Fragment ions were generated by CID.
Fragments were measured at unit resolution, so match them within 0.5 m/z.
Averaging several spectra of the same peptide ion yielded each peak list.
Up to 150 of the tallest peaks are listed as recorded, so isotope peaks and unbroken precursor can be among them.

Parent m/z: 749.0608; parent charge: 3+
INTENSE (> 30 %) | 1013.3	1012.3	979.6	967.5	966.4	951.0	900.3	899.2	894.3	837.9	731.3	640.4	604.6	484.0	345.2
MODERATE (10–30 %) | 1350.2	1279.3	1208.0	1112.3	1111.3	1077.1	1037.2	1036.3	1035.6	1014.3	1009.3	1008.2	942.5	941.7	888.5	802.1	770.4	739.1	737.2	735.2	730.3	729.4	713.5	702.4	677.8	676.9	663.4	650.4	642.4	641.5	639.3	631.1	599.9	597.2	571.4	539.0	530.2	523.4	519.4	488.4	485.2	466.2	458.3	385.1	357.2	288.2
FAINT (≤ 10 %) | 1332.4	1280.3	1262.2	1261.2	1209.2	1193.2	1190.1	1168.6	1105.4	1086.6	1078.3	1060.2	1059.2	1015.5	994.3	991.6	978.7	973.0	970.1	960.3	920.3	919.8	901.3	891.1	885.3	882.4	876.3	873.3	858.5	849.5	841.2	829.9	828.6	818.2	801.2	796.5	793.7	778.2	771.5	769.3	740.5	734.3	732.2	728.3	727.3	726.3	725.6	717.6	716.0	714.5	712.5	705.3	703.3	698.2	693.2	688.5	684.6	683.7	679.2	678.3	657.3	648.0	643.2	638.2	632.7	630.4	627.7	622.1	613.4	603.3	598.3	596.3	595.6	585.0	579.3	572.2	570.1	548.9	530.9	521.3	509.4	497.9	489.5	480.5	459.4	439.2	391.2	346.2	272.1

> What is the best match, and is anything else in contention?
MTDSNTQLSVMAPVGAALLGLR
How sure: 0.99

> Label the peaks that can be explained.
ion	m/z
y2	288.2
y3	345.2
y7^2+	357.2
y4	458.3
y4 M+1	459.4
y10^2+	484.0
y11^2+	519.4
y5	571.4
b11^2+	604.6
b12^2+	640.4
y6	642.4
y7	713.5
b14-H2O^2+	729.4
y8	770.4
y8 M+1	771.5
b7	778.2
b17^2+	837.9
b8-H2O	873.3
b18^2+	894.3
b19^2+	951.0
b9-H2O	960.3
y10	966.4
y10 M+1	967.5
b20^2+	979.6
b21^2+	1036.3
y12	1168.6
b12	1279.3
b12 M+1	1280.3

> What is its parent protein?
Regulator of nucleoside diphosphate kinase (rnk, P0AFW4), residues 81 to 102.

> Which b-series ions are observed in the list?
b7, b11, b12, b17, b18, b19, b20 and b21.

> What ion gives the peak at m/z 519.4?
m/z 519.4: y11^2+, the last 11 residues (APVGAALLGLR), charge 2+.

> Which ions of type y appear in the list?
y2, y3, y4, y5, y6, y7, y8, y10, y11 and y12.